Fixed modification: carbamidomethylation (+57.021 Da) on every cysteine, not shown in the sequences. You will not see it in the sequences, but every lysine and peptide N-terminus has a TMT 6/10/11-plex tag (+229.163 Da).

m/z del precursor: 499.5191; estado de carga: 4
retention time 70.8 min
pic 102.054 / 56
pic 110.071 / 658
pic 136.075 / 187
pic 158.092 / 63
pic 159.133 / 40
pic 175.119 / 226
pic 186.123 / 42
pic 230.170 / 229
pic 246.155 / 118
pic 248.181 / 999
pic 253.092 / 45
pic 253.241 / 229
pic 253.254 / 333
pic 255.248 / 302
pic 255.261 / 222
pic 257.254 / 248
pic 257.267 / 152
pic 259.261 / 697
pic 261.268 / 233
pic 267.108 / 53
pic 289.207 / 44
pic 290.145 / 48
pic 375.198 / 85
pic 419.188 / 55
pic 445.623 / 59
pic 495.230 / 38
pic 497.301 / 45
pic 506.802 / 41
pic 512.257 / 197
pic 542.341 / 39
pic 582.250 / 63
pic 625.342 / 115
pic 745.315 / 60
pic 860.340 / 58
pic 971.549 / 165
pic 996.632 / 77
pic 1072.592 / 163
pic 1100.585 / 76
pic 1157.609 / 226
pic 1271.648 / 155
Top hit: RQLTENEGNVLHEAR
Match probability: 90%
Alternative assignments: none
PTMs: only the fixed ones
Monoisotopic mass: 1994.0496 Da
Share of listed intensity explained: 38%
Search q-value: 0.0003
Taxon: Mytilus galloprovincialis
Observed mass: 1994.047 Da
Fragment ions: 102.054 -> immonium E, 110.071 -> immonium H, 158.092 -> y1-NH3, 175.119 -> y1, 230.170 -> tag ion, 246.155 -> y2, 375.198 -> y3, 495.230 -> y4-NH3, 497.301 -> b2-NH3, 512.257 -> y4, 625.342 -> y5, 971.549 -> b6, 1072.592 -> a7, 1100.585 -> b7, 1157.609 -> b8, 1271.648 -> b9

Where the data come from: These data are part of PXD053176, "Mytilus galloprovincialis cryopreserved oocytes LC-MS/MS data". Sample from Mytilus galloprovincialis. Proteins were proteolysed with trypsin. Data were collected on LTQ Orbitrap Elite.